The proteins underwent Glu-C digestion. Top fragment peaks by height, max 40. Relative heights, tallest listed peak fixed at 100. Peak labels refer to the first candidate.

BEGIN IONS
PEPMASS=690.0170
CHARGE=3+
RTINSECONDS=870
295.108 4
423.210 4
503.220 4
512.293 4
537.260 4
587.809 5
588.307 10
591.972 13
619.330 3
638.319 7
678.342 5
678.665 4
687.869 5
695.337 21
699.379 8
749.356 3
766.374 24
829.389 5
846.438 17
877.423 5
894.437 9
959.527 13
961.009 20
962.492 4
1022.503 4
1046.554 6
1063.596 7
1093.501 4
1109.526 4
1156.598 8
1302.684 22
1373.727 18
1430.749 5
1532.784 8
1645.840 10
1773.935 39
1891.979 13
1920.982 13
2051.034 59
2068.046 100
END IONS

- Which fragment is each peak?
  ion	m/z
y4	537.26
b11++	587.81
y5	638.32
y6	695.34
b7	699.38
y7-NH3	749.36
y7	766.37
b8	846.44
y8	894.44
b9	959.53
b18++	961.01
y9	1022.50
b10	1046.55
y10	1109.53
b11-H2O	1156.60
b12	1302.68
b13	1373.73
b14	1430.75
b16	1645.84
b17	1773.94
b18	1920.98
parent	2068.05

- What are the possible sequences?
  QLKGGNTFLSQQAGTNKFE
Probability correct: 99%
Alternatives: nothing close